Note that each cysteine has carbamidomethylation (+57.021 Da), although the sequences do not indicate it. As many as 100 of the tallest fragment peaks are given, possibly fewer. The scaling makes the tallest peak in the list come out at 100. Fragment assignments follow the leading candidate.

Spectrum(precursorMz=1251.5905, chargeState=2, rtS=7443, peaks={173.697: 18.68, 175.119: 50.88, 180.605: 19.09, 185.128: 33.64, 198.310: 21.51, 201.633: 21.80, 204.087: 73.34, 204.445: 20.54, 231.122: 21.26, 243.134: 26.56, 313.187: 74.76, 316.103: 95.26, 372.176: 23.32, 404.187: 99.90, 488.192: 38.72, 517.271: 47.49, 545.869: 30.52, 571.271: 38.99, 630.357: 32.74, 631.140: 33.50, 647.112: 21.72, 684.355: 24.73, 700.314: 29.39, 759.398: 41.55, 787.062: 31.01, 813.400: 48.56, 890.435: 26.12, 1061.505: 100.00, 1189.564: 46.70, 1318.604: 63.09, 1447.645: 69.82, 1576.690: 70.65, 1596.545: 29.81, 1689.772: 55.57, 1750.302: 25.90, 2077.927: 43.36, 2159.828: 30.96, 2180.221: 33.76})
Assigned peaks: 175.119 = y1 | 185.128 = b2 | 243.134 = LE internal | 313.187 = b3 | 372.176 = LEE internal | 404.187 = y3 | 517.271 = y4 | 630.357 = y5 | 684.355 = b6 | 759.398 = y6 | 813.400 = b7 | 890.435 = y7 | 1061.505 = y9 | 1189.564 = y10 | 1318.604 = y11 | 1447.645 = y12 | 1576.690 = y13 | 1689.772 = y14
Proposed peptides:
#1 IAQLEEELEEEQGNMELLNDR | confident
Modified residues: none
Calculated monoisotopic mass: 2501.1592 Da
Matched intensity: 58%
Bond coverage: 15 of 20
Order taken from the database: I1-A2, L4-E6, G13-N14, N19-D20

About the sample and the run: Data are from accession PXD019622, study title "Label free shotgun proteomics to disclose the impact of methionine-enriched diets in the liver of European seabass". The specimen is from Dicentrarchus labrax. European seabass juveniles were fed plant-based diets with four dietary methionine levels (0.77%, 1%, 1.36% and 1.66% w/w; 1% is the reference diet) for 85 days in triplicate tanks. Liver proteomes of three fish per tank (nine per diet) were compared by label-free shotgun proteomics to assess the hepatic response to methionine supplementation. Sample conditions: material: liver; time: 85 days of feeding. The digest was prepared with trypsin. Instrument used: Q Exactive.